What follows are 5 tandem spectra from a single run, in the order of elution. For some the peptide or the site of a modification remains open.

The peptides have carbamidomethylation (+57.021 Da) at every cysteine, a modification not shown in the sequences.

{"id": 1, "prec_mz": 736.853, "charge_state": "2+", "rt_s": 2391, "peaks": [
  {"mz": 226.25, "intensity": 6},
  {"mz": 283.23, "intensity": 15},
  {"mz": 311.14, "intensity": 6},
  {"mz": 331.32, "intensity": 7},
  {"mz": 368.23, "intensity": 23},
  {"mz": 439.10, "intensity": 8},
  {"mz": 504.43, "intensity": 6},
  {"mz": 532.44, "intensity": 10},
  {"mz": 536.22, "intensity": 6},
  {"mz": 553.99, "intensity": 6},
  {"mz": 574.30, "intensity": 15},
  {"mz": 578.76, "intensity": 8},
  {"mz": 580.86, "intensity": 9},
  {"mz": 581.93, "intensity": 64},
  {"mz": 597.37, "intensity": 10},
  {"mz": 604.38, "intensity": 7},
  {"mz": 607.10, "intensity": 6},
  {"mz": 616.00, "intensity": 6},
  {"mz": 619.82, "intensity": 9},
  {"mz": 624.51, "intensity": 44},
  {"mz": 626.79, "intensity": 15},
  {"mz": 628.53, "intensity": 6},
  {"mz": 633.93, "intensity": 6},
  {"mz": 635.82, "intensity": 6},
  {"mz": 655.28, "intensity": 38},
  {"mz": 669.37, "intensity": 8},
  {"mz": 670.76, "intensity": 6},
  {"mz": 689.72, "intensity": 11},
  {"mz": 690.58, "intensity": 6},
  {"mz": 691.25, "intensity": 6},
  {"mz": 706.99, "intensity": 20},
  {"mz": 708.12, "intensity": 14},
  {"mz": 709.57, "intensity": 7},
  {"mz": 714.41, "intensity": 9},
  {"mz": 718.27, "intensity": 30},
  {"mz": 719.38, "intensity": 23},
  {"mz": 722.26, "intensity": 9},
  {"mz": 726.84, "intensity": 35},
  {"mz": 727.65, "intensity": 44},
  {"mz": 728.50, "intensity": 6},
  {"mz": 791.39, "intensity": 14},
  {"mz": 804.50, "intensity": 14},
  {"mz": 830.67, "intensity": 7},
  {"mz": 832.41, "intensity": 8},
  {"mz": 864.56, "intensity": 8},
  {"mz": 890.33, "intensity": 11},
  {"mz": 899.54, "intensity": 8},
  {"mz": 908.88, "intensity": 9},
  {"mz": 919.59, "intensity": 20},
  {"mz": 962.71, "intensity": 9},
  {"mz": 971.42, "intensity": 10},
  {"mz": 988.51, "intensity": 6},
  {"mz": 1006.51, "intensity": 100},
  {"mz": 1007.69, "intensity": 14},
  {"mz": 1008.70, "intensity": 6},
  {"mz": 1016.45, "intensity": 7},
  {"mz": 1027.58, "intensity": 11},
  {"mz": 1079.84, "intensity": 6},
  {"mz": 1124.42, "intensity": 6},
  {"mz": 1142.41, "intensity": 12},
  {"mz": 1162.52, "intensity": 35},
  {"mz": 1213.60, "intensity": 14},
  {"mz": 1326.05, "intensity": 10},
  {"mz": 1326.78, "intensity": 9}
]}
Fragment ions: y3 +AIK (331.32); y5 +KD (574.30); y7 +DD (804.50); y8 +D (919.59); y9 +S (1006.51); y11 +GV (1162.52); y11++ (581.93); y12++ +F (655.28); b2 +YF (311.14); b3 +G (368.23); b6 +VSD (669.37); b8 +DD (899.54); b9 +K (1027.58); b10 +D (1142.41); b11 +A (1213.60); b12 +I (1326.78); y9-H2O (988.51); b5-H2O (536.22); b10-H2O (1124.42); a2 (283.23); precursor-H2O++ (727.65); y9 isotope (1007.69)
Proposed peptide: YFGVSDDDKDAIK
Match confidence: 0.99
Elemental formula: C65H97N15O24
Monoisotopic mass: 1471.6831 Da
Backbone bonds with an ion: 11 of 12
Protein match: Protein AIR2 (AIR2, Q12476)
Order not shown by the fragments: none

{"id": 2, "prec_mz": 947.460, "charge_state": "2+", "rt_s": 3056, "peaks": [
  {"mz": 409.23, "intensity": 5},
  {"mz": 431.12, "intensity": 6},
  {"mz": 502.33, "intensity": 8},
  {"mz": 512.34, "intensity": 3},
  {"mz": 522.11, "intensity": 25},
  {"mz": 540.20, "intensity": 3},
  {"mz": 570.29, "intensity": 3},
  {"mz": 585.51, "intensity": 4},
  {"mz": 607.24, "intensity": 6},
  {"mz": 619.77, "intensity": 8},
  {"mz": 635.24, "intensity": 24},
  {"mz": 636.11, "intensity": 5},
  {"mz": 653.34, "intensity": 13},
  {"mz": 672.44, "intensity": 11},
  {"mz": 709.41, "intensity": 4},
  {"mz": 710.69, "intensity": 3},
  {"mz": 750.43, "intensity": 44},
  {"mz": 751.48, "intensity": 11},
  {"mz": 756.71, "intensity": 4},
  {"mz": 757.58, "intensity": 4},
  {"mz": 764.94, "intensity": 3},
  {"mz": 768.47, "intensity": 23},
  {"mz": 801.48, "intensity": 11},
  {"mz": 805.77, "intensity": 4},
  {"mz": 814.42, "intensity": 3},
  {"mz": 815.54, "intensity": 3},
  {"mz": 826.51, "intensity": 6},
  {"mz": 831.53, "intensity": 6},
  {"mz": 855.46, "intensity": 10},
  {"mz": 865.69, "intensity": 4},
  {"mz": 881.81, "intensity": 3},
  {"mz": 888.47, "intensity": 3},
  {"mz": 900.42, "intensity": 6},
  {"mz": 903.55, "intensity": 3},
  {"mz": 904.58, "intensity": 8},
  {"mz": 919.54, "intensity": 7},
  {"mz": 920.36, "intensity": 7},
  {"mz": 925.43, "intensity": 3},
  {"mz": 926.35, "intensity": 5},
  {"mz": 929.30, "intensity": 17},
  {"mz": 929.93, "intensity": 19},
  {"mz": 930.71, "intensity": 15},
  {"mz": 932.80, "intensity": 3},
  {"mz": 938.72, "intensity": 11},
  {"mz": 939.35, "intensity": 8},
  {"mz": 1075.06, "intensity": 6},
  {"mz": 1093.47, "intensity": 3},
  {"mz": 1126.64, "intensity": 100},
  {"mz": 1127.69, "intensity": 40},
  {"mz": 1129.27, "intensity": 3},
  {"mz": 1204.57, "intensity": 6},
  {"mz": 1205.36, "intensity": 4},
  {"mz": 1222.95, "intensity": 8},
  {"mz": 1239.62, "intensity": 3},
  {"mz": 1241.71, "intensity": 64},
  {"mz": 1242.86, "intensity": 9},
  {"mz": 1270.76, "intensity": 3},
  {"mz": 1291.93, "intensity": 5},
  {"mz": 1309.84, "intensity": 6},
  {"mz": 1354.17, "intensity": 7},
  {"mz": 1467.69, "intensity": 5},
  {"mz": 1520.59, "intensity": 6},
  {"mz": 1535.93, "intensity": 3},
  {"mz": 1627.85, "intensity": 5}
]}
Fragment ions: y5 (585.51); y6 +S (672.44); y7 +E (801.48); y10 +PEV (1126.64); y11 +D (1241.71); y14 +CLI (1627.85); y14++ (814.42); b4 (540.20); b5 +I (653.34); b6 +D (768.47); b9 +PEV (1093.47); b3-H2O (409.23); b5-H2O (635.24); b6-H2O (750.43); b10-H2O (1204.57); a4 (512.34); precursor-H2O++ (938.72); precursor-NH3++ (939.35); b5-H2O isotope (636.11); b6-H2O isotope (751.48); y10 isotope (1127.69); y11 isotope (1242.86)
Proposed peptide: EHCLIDPEVESPELAR
Match confidence: 0.99
Elemental formula: C80H128N22O29S
Monoisotopic mass: 1892.8938 Da
Backbone bonds with an ion: 7 of 15
Protein match: Oxysterol-binding protein homolog 4 (KES1, P35844)
Order not shown by the fragments: E1-H2, C3-L4, P7-V9, P12-R16

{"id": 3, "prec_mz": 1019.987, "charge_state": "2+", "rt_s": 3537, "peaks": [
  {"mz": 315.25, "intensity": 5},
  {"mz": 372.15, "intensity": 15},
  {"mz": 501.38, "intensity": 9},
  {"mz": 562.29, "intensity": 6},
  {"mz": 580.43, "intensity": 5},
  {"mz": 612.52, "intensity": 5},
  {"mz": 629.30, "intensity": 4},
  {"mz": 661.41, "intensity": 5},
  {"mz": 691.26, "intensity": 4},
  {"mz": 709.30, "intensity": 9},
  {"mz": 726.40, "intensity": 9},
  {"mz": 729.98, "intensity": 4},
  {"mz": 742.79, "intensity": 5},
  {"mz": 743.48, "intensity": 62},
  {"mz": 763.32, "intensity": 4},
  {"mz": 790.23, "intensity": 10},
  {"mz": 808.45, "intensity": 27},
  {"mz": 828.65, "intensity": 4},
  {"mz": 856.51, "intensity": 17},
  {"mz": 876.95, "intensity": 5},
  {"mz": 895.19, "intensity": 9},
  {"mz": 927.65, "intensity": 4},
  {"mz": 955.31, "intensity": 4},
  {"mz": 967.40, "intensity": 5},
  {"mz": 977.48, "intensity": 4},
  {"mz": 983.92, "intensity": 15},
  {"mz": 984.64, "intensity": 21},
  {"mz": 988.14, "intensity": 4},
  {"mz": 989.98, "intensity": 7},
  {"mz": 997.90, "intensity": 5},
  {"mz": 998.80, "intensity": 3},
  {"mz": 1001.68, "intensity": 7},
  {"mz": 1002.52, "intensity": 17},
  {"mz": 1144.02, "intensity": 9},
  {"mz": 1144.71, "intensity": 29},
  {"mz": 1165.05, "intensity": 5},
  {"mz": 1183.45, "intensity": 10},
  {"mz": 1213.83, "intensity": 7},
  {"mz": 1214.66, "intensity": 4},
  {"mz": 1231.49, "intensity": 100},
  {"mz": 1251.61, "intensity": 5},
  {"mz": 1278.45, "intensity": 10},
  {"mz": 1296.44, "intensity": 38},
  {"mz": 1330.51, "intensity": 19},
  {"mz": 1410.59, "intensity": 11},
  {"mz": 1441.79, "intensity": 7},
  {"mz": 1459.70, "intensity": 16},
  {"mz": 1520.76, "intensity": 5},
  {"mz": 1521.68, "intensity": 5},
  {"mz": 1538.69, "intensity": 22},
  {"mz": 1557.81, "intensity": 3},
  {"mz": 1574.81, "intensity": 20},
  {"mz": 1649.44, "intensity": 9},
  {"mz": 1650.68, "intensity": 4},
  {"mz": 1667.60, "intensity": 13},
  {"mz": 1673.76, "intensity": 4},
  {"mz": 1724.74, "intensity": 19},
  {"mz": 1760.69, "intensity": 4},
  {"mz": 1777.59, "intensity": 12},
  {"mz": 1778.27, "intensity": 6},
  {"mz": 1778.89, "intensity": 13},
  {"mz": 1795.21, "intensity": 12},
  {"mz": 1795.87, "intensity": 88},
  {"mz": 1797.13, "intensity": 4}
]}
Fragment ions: y3 +APK (315.25); y4 +G (372.15); y5 +E (501.38); y6 +Q (629.30); y7 +N (743.48); y8 +I (856.51); y9 +Q (984.64); y10 +C (1144.71); y11 +S (1231.49); y12 +V (1330.51); y13 +E (1459.70); y14 +D (1574.81); y15 +V (1673.76); b5 (580.43); b6 +E (709.30); b7 +V (808.45); b8 +S (895.19); b10 +CQ (1183.45); b11 +I (1296.44); b12 +N (1410.59); b13 +Q (1538.69); b14 +E (1667.60); b15 +G (1724.74); b16 +A (1795.87); y7-NH3 (726.40); y9-NH3 (967.40); y13-H2O (1441.79); y14-NH3 (1557.81); b5-H2O (562.29); b6-H2O (691.26); b7-H2O (790.23); b11-H2O (1278.45); b13-H2O (1520.76); b16-H2O (1777.59); b16-NH3 (1778.89)
Proposed peptide: FFAVDEVSCQINQEGAPK
Match confidence: 0.99
Elemental formula: C89H135N23O30S
Monoisotopic mass: 2037.9466 Da
Backbone bonds with an ion: 14 of 17
Protein match: General negative regulator of transcription subunit 1 (CDC39, P25655)
Order not shown by the fragments: F1-A3, P17-K18

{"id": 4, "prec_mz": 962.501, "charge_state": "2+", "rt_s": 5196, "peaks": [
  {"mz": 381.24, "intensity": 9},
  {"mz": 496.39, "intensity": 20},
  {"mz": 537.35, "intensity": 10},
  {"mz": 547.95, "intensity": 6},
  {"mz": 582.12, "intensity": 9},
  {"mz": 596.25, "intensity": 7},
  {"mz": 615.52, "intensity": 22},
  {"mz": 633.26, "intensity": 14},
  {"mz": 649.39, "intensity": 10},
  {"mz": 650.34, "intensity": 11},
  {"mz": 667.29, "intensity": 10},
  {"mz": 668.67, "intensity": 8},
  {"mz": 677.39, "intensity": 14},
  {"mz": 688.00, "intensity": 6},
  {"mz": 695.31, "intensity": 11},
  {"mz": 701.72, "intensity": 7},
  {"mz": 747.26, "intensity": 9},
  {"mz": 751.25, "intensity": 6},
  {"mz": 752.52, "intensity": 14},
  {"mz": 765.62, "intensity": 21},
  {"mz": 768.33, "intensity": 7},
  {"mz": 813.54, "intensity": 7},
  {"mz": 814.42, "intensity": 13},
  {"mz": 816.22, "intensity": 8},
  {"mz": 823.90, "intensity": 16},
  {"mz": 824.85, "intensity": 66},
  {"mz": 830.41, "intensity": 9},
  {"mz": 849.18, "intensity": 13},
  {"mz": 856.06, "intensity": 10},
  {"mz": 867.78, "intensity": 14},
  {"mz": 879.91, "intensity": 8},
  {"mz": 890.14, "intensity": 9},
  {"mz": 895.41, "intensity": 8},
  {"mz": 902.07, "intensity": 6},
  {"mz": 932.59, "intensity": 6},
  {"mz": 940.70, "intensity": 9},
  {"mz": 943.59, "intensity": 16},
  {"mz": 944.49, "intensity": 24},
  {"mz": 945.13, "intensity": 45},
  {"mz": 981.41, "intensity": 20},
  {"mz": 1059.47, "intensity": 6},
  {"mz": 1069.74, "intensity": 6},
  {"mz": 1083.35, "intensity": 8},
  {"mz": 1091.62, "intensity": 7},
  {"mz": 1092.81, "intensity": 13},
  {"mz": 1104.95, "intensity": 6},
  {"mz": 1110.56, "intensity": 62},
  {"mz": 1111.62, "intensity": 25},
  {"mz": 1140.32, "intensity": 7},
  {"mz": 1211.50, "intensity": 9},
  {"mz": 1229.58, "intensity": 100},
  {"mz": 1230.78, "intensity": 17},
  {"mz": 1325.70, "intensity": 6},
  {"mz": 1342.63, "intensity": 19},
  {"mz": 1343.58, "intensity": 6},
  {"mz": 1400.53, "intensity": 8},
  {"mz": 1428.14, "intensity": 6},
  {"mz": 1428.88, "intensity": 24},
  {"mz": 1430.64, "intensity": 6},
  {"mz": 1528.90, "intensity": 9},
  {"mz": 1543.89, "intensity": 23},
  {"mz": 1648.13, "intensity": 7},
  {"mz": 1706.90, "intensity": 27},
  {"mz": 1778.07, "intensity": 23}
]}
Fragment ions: y12 (1229.58); y12++ (615.52); y13 +L (1342.63); b5 (582.12); b6 +L (695.31); b10 (1092.81); b12++ +NE (668.67); b16 (1706.90); b17 +A (1778.07); y8-H2O (814.42); y13-NH3 (1325.70); b6-H2O (677.39); a6 (667.29); y12 isotope (1230.78); y13 isotope (1343.58)
Proposed peptide: EDLHSLVNIANENVASAK
Match confidence: 0.45

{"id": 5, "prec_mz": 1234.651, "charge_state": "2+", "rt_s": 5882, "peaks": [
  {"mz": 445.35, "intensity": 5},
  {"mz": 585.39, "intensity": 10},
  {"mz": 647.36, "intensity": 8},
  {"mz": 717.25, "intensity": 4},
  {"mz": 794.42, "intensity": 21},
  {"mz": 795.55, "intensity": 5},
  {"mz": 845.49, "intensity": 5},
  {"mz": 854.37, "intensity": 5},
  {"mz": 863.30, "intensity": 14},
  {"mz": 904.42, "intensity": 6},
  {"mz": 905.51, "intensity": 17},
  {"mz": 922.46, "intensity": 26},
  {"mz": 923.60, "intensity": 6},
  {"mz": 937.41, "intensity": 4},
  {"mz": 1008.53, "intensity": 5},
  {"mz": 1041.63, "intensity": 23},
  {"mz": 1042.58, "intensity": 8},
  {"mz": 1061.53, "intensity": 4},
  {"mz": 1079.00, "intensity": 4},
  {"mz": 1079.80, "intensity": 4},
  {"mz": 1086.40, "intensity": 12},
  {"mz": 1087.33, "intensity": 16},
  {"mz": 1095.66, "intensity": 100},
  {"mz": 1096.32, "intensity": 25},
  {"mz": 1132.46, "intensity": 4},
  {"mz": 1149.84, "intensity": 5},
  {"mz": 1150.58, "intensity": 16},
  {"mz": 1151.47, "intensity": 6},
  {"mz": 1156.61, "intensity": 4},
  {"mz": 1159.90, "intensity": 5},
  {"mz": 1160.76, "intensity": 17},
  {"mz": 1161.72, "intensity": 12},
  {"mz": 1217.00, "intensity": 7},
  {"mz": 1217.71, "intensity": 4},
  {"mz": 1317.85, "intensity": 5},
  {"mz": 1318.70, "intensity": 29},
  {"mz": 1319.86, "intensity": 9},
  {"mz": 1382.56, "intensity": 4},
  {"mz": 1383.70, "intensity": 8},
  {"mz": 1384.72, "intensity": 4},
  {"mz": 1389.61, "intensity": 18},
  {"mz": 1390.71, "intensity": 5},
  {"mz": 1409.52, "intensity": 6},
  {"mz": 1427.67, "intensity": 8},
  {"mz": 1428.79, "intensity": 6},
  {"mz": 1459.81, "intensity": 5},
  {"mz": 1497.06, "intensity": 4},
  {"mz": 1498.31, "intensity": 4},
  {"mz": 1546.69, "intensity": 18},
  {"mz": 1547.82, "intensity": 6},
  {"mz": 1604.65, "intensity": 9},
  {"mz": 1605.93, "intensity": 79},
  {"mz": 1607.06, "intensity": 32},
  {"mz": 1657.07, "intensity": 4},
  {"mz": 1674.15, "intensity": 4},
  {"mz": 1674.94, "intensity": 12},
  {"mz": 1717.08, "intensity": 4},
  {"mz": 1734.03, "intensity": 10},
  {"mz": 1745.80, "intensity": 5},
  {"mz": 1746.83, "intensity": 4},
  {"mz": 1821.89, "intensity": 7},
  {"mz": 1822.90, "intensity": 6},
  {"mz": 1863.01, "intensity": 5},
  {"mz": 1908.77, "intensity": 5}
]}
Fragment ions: none made
Proposed peptide: unidentified

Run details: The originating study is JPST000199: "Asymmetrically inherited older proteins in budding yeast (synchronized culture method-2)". Biological source: Saccharomyces cerevisiae. Experimental condition: run type: fraction series; material: mother cells; time: one synchronized cell cycle from virgin G1 cells; fraction: 2. Protein cleavage by trypsin. Measured on LTQ Orbitrap. Fragment m/z values are accurate only to about 0.5.